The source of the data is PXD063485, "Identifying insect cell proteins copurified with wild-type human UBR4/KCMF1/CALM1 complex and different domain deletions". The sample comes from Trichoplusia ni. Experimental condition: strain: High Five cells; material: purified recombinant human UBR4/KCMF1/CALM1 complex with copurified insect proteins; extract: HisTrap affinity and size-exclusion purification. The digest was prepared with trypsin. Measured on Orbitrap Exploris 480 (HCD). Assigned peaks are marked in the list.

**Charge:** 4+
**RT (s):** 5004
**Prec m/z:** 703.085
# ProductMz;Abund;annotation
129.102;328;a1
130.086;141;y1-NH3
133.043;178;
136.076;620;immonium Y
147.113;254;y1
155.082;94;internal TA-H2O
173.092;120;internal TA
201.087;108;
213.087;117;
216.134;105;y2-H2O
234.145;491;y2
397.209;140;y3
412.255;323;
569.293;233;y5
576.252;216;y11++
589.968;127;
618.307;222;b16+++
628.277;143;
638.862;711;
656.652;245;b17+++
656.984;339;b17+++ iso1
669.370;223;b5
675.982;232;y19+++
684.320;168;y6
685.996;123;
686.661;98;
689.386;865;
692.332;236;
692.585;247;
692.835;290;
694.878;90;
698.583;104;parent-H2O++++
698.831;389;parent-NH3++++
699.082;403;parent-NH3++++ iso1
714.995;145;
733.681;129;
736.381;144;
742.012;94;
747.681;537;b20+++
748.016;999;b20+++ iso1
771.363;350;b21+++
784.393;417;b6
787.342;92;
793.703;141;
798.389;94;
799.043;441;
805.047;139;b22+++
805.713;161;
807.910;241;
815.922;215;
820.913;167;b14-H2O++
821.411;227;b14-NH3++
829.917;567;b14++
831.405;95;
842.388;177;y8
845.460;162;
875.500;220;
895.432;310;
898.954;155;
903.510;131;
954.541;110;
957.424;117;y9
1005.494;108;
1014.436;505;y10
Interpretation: [+43.0058]-IRQLDDTANRLMSTHGDSADATYSK (prob. 75%)